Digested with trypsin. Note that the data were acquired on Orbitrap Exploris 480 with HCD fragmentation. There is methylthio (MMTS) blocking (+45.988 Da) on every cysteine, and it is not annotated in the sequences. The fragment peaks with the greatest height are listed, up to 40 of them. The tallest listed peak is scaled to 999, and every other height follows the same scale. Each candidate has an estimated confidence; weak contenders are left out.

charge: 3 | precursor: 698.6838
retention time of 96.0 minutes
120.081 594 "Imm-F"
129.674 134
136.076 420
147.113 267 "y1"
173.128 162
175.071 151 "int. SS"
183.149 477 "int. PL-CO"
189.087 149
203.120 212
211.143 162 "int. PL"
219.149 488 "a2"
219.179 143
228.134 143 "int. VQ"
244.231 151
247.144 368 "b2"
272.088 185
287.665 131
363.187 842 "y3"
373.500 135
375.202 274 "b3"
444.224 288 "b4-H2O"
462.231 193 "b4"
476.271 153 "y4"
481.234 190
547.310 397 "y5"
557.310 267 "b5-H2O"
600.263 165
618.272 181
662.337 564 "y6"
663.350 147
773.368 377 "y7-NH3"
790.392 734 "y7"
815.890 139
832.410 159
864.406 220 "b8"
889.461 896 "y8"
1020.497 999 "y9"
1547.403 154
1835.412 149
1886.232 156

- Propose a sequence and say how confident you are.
  - FVQSISSDPLMVQDAISEK (confidence 0.99)

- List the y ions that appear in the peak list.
  y1, y3, y4, y5, y6, y7, y8 and y9.